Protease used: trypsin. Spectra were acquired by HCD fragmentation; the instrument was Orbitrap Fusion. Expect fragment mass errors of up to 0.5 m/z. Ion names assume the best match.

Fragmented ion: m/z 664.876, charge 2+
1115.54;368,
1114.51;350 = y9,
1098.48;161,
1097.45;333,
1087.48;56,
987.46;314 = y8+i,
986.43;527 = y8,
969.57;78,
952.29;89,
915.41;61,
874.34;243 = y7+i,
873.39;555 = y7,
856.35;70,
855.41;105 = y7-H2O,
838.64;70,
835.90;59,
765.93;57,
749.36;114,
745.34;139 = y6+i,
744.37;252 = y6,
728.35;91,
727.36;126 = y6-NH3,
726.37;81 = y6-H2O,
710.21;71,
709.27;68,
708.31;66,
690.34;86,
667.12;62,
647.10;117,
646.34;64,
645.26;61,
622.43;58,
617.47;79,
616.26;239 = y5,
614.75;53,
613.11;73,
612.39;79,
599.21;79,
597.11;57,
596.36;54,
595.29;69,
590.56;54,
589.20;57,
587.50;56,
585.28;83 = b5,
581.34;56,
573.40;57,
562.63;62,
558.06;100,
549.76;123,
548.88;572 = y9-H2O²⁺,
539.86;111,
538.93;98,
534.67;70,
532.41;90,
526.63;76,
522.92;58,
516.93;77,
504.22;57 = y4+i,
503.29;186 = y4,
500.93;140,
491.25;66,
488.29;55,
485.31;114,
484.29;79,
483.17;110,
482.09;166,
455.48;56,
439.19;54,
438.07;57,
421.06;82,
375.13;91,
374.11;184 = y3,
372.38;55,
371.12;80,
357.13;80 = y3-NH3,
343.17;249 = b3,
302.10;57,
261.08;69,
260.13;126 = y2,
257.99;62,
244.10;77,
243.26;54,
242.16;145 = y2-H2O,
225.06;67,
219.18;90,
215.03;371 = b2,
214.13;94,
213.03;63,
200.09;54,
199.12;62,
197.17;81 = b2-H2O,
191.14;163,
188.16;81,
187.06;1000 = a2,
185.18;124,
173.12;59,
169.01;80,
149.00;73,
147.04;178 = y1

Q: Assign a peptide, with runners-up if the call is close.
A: TLQLEQLENLK (prob. 0.99)

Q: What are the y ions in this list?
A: y1, y2, y3, y4, y5, y6, y7, y8 and y9.

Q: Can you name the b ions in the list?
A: b2, b3 and b5.

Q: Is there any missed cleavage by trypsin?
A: The peptide contains none.

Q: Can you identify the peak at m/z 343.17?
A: mz=343.17; ion=b3; description=the first 3 residues (TLQ), charge 1+